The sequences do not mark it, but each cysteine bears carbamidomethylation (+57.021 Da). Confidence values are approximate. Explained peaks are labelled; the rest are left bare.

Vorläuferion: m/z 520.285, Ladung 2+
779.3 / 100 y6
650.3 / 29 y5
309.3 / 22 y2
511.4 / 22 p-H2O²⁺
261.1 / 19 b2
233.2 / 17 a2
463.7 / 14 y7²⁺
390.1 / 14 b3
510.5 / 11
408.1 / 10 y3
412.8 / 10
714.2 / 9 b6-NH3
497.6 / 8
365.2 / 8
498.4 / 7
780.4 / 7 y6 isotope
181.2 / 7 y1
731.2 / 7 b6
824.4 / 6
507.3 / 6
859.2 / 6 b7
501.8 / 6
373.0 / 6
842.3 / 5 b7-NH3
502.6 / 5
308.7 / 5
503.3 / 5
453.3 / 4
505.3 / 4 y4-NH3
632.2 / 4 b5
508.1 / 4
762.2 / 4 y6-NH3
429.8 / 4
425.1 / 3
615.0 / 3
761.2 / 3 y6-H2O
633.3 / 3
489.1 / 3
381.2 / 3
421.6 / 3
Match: LFEQNVQR(+6.02), probability 99%
Elemental formula: C39[13C]6H72N14O14
Share of listed intensity explained: 73%
Bonds covered: 6 of 7
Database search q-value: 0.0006
Organism: Mus musculus
Measured neutral mass: 1038.555 Da
Order not shown by the fragments: Q4-N5

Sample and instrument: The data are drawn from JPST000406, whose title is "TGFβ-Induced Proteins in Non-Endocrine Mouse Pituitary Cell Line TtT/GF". Species sampled: Mus musculus. Sample details: strain: TtT/GF; material: cultured cells; silac mix: vehicle (light) and TGFβ (heavy); fraction: fraction 11. Digest: trypsin. Acquisition instrument: LTQ Orbitrap. The fragment scans are low resolution (about ±0.5 m/z).